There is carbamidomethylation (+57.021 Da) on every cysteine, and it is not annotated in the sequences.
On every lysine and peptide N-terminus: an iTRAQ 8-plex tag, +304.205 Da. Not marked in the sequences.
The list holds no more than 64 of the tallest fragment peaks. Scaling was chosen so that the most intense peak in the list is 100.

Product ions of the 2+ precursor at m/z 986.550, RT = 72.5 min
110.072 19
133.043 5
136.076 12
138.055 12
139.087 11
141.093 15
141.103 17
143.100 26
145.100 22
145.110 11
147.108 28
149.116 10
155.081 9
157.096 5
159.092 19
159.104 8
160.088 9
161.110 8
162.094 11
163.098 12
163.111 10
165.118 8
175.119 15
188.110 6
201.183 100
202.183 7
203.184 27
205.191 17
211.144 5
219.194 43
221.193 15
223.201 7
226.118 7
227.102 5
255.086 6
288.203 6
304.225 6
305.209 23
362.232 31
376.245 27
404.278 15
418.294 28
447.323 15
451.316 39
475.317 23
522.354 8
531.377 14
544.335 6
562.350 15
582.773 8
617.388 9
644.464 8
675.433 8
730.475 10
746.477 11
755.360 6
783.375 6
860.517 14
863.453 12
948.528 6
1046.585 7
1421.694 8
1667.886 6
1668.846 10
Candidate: GISLANWMCLAK
Confidence: very strong, 99%
Modified residues: only the fixed ones; Chemical formula: C74[13C]14H146N22[15N]2O22S2; Calculated mass: 1971.0895 Da; Intensity explained: 22%; Cleavages seen: 9 of 11; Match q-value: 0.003; Protein match: Lysozyme C (LYZ, P61626); Species: Homo sapiens; Neutral mass: 1971.085 Da
Identified fragments: [(451.316, "y1"), (362.232, "b1"), (475.317, "b2"), (159.092, "immonium W"), (447.323, "a2"), (562.350, "b3"), (860.517, "b6"), (746.477, "b5"), (675.433, "b4"), (522.354, "y2"), (1046.585, "b7"), (544.335, "b3-H2O"), (133.043, "immonium C(cam)")]

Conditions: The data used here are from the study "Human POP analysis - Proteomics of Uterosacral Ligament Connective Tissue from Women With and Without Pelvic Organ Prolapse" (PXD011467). Species of origin: Homo sapiens. Conditions of this sample: material: uterosacral ligament connective tissue. The proteins had been digested by trypsin. Spectra were acquired on Q Exactive.